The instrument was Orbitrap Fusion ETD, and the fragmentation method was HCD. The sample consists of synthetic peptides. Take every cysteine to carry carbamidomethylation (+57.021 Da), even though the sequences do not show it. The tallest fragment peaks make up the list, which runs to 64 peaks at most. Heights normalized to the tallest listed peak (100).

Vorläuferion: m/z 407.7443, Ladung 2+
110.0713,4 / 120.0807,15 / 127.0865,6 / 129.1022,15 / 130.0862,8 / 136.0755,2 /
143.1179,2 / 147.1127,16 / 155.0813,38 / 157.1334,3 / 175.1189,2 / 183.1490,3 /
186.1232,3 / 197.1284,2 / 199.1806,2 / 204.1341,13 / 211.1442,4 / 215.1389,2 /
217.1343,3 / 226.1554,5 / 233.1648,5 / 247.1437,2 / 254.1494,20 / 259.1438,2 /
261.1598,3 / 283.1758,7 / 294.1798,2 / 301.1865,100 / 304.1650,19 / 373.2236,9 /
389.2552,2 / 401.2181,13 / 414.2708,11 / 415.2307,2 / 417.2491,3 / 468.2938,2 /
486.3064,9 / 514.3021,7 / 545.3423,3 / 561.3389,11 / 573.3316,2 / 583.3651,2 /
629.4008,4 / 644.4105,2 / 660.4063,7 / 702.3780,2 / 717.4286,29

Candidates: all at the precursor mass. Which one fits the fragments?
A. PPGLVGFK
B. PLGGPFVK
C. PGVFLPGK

Option C, PGVFLPGK. Tally of matched b and y ions: 3 for A, 3 for B and 11 for C.

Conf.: 0.99
Fragment assignments: imm(F) at 120.0807, a2 at 127.0865, y1-H2O at 129.1022, y1-NH3 at 130.0862, y1 at 147.1127, b2 at 155.0813, int LP-CO at 183.1490, y2-H2O at 186.1232, y2 at 204.1341, int LP at 211.1442, a3 at 226.1554, int FL-CO at 233.1648, int VF at 247.1437, b3 at 254.1494, int FL at 261.1598, y3-H2O at 283.1758, y3 at 301.1865, int GVF at 304.1650, a4 at 373.2236, b4 at 401.2181, y4 at 414.2708, int FLPG at 415.2307, int GVFL at 417.2491, a5 at 486.3064, b5 at 514.3021, y5 at 561.3389, y6 at 660.4063, y7 at 717.4286